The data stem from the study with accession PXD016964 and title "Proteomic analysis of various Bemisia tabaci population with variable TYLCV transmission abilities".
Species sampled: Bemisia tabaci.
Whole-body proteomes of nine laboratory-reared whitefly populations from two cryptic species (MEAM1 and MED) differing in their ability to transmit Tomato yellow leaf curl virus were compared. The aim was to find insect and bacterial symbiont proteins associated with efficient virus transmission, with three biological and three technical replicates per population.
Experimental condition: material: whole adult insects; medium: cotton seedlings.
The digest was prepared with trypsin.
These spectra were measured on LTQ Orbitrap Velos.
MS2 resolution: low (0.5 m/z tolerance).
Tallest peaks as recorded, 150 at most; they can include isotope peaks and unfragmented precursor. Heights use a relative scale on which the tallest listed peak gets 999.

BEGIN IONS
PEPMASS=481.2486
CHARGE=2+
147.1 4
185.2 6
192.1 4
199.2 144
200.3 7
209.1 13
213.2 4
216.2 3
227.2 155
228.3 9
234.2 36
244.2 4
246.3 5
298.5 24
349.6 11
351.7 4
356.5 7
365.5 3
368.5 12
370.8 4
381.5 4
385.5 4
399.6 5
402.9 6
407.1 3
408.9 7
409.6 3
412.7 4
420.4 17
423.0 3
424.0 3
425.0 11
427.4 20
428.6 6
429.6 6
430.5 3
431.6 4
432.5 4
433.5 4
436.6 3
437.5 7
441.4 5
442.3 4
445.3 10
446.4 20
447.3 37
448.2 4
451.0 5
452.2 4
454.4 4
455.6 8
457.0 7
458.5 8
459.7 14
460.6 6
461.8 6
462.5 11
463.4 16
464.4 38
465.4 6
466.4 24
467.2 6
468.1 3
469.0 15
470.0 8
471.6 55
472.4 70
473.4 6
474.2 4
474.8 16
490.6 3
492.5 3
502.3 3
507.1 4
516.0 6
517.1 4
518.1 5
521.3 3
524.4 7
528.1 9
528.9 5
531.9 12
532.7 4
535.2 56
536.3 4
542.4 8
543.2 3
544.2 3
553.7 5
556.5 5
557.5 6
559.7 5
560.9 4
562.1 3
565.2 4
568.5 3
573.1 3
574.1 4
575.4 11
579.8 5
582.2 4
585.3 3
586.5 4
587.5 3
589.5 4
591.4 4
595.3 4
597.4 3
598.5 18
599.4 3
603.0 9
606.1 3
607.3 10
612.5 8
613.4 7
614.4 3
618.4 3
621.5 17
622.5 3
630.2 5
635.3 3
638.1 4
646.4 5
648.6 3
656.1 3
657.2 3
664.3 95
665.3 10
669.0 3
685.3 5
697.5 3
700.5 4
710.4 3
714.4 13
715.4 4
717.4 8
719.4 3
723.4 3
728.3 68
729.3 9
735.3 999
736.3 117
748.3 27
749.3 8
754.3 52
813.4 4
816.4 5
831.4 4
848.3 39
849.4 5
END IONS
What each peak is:
m/z 735.3: y7
m/z 227.2: b2
m/z 199.2: a2
m/z 736.3: y7 M+1
m/z 664.3: y6
m/z 472.4: precursor-18^2
m/z 728.3: b7
m/z 535.2: y5
m/z 848.3: y8
m/z 234.2: y2
m/z 665.3: y6 M+1
m/z 729.3: b7 M+1
m/z 849.4: y8 M+1
m/z 536.3: y5 M+1
Sequence: LLAEDADSK (highly likely, 90%)
Modifications: none | Elemental formula: C40H68N10O17 | Calculated monoisotopic mass: 960.4764 Da | Precursor error: +6.5 ppm | Cleavages seen: 5 of 8 | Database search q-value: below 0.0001 | Observed mass: 960.483 Da | Stretches of unproven order: D5-D7, S8-K9